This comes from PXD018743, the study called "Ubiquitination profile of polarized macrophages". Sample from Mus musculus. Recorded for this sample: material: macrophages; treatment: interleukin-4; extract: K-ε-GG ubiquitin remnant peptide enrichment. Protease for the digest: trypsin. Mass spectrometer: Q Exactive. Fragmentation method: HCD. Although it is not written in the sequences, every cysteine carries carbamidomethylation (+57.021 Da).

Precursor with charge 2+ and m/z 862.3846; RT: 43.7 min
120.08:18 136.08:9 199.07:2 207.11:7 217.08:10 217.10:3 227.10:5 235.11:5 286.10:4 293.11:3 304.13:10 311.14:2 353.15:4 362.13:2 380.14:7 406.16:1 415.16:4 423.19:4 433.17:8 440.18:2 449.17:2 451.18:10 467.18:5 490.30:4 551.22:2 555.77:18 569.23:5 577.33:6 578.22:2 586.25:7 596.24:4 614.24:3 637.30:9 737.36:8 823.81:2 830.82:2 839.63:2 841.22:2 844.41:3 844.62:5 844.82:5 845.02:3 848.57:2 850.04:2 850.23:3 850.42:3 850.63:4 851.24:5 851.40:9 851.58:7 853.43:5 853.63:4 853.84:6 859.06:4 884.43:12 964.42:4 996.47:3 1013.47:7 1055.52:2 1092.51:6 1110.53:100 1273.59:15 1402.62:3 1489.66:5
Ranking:
  FSSEYPEFCSK(gg)TK - 90%
  FSSEYPEFCSKTK(gg) - 5%
Too few site-determining ions to place the modification firmly.
PTMs: a diglycine remnant of ubiquitin on K11 | Monoisotopic mass: 1722.7559 Da | Precursor mass error: -0.7 ppm | Cleavages seen: 9 of 12 | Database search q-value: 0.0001 | From protein: Dual specificity protein phosphatase 4 (Dusp4, Q8BFV3) | Taxon: Mus musculus | Order not fixed by the main ion series: F1-S2, K11-K13
Ion assignments, taking the likeliest candidate:
mz,ion
120.08,immonium F
136.08,immonium Y
199.07,int(SE-H2O)
207.11,a2
217.08,int(SE)
217.10,b2-H2O
227.10,int(PE)
235.11,b2
293.11,int(EY)
304.13,b3-H2O
362.13,int(SEY-H2O)
380.14,int(SEY)
423.19,a4
433.17,b4-H2O
451.18,b4
467.18,int(SSEY)
490.30,y3
555.77,y8²⁺
577.33,y4
586.25,a5
596.24,b5-H2O
614.24,b5
637.30,y9²⁺
737.36,y5
884.43,y6
1013.47,y7
1092.51,y8-H2O
1110.53,y8
1273.59,y9
1402.62,y10
1489.66,y11